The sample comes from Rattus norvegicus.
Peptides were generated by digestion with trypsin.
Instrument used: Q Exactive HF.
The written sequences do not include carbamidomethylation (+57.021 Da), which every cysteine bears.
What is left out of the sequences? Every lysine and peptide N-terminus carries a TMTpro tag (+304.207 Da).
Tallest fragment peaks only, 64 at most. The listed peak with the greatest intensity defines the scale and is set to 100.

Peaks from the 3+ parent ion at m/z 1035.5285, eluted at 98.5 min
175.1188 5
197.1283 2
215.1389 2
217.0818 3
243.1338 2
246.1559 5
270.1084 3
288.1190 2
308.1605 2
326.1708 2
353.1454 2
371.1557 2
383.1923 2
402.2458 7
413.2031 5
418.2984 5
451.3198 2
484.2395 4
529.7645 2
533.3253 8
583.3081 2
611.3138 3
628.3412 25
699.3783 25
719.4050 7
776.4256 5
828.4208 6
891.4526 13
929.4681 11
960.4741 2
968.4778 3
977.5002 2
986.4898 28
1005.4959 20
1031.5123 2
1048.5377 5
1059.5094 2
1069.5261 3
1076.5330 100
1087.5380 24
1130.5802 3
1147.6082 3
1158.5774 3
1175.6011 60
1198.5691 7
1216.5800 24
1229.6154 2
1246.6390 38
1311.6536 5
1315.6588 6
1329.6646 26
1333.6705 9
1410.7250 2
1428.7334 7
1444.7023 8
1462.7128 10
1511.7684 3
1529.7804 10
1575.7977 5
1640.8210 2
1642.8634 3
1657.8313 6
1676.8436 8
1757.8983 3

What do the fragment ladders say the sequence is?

Neutral precursor mass: 3103.564 Da, from m/z 1035.5285 at charge 3+.

y ions, from the C-terminus, starting at water plus a proton (19.018):
y1 175.1188: +156.1010 = R
y2 246.1559: +71.0371 = A
y? 402.2458: +156.0899 = a gap, perhaps R, or G + V
y? 628.3412: +226.0954 = a gap, perhaps E + P
y? 699.3783: +71.0371 = A
y? 828.4208: +129.0425 = E
y? 929.4681: +101.0473 = T
y? 986.4898: +57.0217 = G
y? 1087.5380: +101.0482 = T
y? 1216.5800: +129.0420 = E
y? 1329.6646: +113.0846 = L/I
y? 1428.7334: +99.0688 = V
y? 1529.7804: +101.0470 = T
y? 1642.8634: +113.0830 = L/I
From the last y ion to the whole peptide (MH+): 1461.71 = residues left unassigned

With a proton (1.007) as the starting point, the b ladder from the N-terminus reads:
b1 418.2984: +417.2911 = L/I with the terminal +304.21
b2 533.3253: +115.0269 = D
b3 719.4050: +186.0797 = W
b4 776.4256: +57.0206 = G
b5 891.4526: +115.0270 = D
b6 1005.4959: +114.0433 = N
b7 1076.5330: +71.0371 = A
b8 1175.6011: +99.0681 = V
b9 1246.6390: +71.0379 = A
b10 1333.6705: +87.0315 = S
b11 1462.7128: +129.0423 = E
b12 1575.7977: +113.0849 = L/I
b13 1676.8436: +101.0459 = T

Reading, N- to C-terminus: LDWGDNAVASELTVLETGTEA[gap 226.0954][gap 156.0899]AR (unresolved stretches are given as masses). Leu and Ile weigh the same, so both are written L.

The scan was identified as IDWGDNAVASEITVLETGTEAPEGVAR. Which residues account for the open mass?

226.0954 = PE (calculated 226.095)
156.0899 = GV (calculated 156.090)
Calculated mass 3103.563 Da; observed 3103.564 Da.

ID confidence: 99%
Identified fragments: 175.1188 -> y1; 197.1283 -> internal-IT-H2O; 215.1389 -> internal-IT; 217.0818 -> internal-SE; 243.1338 -> internal-EI; 246.1559 -> y2; 270.1084 -> internal-ASE-H2O; 288.1190 -> internal-ASE; 383.1923 -> internal-PEGV; 402.2458 -> y4; 418.2984 -> b1; 533.3253 -> b2; 611.3138 -> y6-NH3; 628.3412 -> y6; 699.3783 -> y7; 719.4050 -> b3; 776.4256 -> b4; 828.4208 -> y8; 891.4526 -> b5; 929.4681 -> y9; 968.4778 -> y10-H2O; 977.5002 -> a6; 986.4898 -> y10; 1005.4959 -> b6; 1048.5377 -> a7; 1059.5094 -> b7-NH3; 1069.5261 -> y11-H2O; 1076.5330 -> b7; 1087.5380 -> y11; 1147.6082 -> a8; 1158.5774 -> b8-NH3; 1175.6011 -> b8; 1198.5691 -> y12-H2O; 1216.5800 -> y12; 1229.6154 -> b9-NH3; 1246.6390 -> b9; 1311.6536 -> y13-H2O; 1315.6588 -> b10-H2O; 1329.6646 -> y13; 1333.6705 -> b10; 1410.7250 -> y14-H2O; 1428.7334 -> y14; 1444.7023 -> b11-H2O; 1462.7128 -> b11; 1511.7684 -> y15-H2O; 1529.7804 -> y15; 1575.7977 -> b12; 1642.8634 -> y16; 1676.8436 -> b13; 1757.8983 -> b14-H2O